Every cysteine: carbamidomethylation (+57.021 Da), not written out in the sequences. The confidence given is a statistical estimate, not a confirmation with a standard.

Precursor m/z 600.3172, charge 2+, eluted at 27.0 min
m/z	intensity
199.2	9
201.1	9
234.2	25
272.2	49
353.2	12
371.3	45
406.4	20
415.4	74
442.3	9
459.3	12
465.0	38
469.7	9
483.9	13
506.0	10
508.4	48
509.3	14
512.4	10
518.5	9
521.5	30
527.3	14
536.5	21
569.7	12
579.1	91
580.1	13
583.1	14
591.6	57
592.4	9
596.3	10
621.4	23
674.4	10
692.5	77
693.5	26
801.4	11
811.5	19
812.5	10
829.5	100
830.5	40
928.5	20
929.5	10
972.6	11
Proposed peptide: (carb)-DIVHALHHSK (moderate, 70%) / something unlisted (very weak, 30%)
Annotated peaks:
199.2	9	?
201.1	9	?
234.2	25	y2
272.2	49	b2
353.2	12	b3-18
371.3	45	y3 or b3
406.4	20	y7-18^2 or b7-18^2
415.4	74	y7^2 or b7^2
442.3	9	?
459.3	12	?
465.0	38	y8^2
469.7	9	?
483.9	13	b8^2
506.0	10	?
508.4	48	y4 or b4
509.3	14	?
512.4	10	?
518.5	9	?
521.5	30	y9^2
527.3	14	b9^2
536.5	21	?
569.7	12	?
579.1	91	?
580.1	13	?
583.1	14	?
591.6	57	prec-18^2
592.4	9	?
596.3	10	?
621.4	23	y5
674.4	10	b6-18 or y6-18
692.5	77	y6
693.5	26	y6 iso1
801.4	11	?
811.5	19	b7-18 or y7-18
812.5	10	?
829.5	100	y7
830.5	40	y7 iso1
928.5	20	y8
929.5	10	y8 iso1
972.6	11	?

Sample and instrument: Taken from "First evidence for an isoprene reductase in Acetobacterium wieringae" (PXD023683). Sample details: organism: enrichment culture (Acetobacterium wieringae and Comamonas sp.); material: cells; medium: H2/bicarbonate minimal medium; treatment: isoprene; time: 10 days. Peptides were produced with trypsin as the protease. Instrument: Orbitrap Fusion Lumos; fragmentation: HCD. Fragment m/z values are accurate only to about 0.5.